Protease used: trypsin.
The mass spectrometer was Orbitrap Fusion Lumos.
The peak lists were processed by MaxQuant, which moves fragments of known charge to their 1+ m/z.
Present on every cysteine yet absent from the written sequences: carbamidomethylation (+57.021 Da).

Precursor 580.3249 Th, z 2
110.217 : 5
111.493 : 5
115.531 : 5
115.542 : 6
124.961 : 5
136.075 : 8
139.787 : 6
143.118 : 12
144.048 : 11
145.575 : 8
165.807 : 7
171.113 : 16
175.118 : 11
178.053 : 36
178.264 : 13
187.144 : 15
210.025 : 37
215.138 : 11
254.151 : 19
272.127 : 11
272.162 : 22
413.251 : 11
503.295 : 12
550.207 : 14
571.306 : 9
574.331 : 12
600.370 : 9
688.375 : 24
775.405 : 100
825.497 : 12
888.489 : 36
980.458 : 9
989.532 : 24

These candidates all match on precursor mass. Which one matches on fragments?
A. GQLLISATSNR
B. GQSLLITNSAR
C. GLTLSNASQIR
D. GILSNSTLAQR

C
Compare the matched b and y ions: 1 for A, 1 for B, 9 for C and 3 for D.

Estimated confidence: high, 99%
Annotated peaks: y1 = 175.12 | y4 = 503.30 | y5 = 574.33 | y6 = 688.38 | y7 = 775.41 | y8 = 888.49 | y9 = 989.53 | b2 = 171.11 | b3 = 272.16 | b3-H2O = 254.15 | a2 = 143.12 | int(LT-CO) = 187.14 | int(LT) = 215.14